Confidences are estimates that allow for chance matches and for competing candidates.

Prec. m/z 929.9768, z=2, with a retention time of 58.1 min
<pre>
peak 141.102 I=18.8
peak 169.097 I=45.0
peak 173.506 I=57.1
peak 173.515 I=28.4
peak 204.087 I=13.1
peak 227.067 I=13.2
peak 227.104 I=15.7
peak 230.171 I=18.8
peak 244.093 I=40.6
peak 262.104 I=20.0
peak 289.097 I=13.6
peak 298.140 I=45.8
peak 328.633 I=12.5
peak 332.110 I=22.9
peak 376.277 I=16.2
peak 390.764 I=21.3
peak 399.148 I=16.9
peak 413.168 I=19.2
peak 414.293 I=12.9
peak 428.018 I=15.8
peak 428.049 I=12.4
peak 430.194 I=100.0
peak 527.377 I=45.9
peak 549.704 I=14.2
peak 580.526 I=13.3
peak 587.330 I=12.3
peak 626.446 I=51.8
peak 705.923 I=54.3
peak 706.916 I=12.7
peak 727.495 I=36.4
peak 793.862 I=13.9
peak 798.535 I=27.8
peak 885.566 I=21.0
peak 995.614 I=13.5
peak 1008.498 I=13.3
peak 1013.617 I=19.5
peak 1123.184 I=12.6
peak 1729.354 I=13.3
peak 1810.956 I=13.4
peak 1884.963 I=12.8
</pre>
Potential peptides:
* [+229.1629]-ALLVTASQC[+57.0215]QQPAEN (confidence 99%)
Elemental formula: C75[13C]4H132N21[15N]O27S; Calculated mass: 1857.9458 Da; Precursor error: -3.6 ppm; Backbone bonds with an ion: 9 of 14; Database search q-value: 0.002; Protein match: Adenylyl cyclase-associated protein 1 (CAP1, Q01518); Stretches of unproven order: A1-L2, C9-Q11, P12-A13, E14-N15
Fragment annotation: y(2)+ = 262.104; y(4)+ = 430.194; b(2)+ = 414.293; b(3)+ = 527.377; b(4)+ = 626.446; b(5)+ = 727.495; b(6)+ = 798.535; b(7)+ = 885.566; b(8)+ = 1013.617; y(2)-H2O+ = 244.093; y(4)-NH3+ = 413.168; b(8)-H2O+ = 995.614; int(PA-CO) = 141.102; int(PA) = 169.097; int(QC[+57.0215]) = 289.097; int(PAE) = 298.140; tag ion = 230.171

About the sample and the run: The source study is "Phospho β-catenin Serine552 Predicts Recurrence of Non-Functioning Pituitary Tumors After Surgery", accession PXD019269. The material is from Homo sapiens. SDS lysis of frozen tumour tissue, pooling per subgroup, trypsin digestion, TMT 4-plex labelling, basic pH RP fractionation into 12 fractions, TiO2 phosphopeptide enrichment; nanoLC-MS/MS on Orbitrap Fusion/Velos, HCD, data-dependent. Experimental condition: material: pituitary tumour tissue; clinical group: non-functioning pituitary tumour; extract: TiO2 phosphopeptide enrichment; tmt channels: non-invasive/non-recurrent (126), invasive (127, 129), recurrent (130); fraction: bRPLC fraction 5. Proteolytic enzyme: trypsin. The data were collected using HCD fragmentation.